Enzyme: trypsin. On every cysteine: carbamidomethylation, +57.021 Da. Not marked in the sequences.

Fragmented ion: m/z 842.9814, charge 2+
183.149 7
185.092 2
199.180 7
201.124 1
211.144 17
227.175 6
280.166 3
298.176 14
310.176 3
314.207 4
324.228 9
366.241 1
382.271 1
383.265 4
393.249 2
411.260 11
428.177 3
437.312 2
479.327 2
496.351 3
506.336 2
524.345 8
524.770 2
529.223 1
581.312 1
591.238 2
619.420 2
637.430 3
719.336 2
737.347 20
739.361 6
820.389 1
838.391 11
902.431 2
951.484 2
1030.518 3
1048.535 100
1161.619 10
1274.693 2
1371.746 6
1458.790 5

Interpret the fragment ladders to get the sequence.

Precursor neutral mass is 1683.948 Da (m/z 842.9814, charge state 2+).

y-ion series, C-terminus onward, starting at 19.018 (water plus a proton):
y2 310.176: +291.158 = a gap that may be K + Y (this step gives no order)
y ion 737.347: +427.171 = an open gap
y ion 838.391: +101.044 = T
y ion 951.484: +113.093 = L/I
y ion 1048.535: +97.051 = P
y ion 1161.619: +113.084 = L/I
y ion 1274.693: +113.074 = L/I
y ion 1371.746: +97.053 = P
y ion 1458.790: +87.044 = S
Mass difference, last y ion to MH+: 226.17 = a mass that would fit L/I + L/I

b ladder, starting at 1.007 for a proton, read from the N-terminus:
b2 227.175: +226.168 = a mass that would fit L/I + L/I
b3 314.207: +87.032 = S
b4 411.260: +97.053 = P
b5 524.345: +113.085 = L/I
b6 637.430: +113.085 = L/I

From these steps alone: [226.168 Da]SPLLPLT[427.171 Da][291.158 Da]. Each L may be isoleucine.

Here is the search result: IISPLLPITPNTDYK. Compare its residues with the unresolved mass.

226.168 = II (calculated 226.168)
427.171 = PNTD (calculated 427.170)
291.158 = YK (calculated 291.158)
The whole peptide comes to 1683.945 Da, against 1683.948 measured.

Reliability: 99%
Explained peaks:
- 183.149: PL-CO internal
- 185.092: SP internal
- 199.180: a2
- 201.124: IS internal
- 211.144: PL internal
- 227.175: b2
- 280.166: ISP-H2O internal
- 298.176: ISP internal
- 310.176: y2
- 314.207: b3
- 324.228: PLL internal
- 383.265: a4
- 393.249: b4-H2O
- 411.260: b4
- 428.177: PNTD internal
- 437.312: LLPI internal
- 496.351: a5
- 506.336: b5-H2O
- 524.345: b5
- 524.770: y9^2+
- 581.312: y10^2+
- 591.238: PNTDY internal
- 619.420: b6-H2O
- 637.430: b6
- 719.336: y6-H2O
- 737.347: y6
- 820.389: y7-H2O
- 838.391: y7
- 951.484: y8
- 1030.518: y9-H2O
- 1048.535: y9
- 1161.619: y10
- 1274.693: y11
- 1371.746: y12
- 1458.790: y13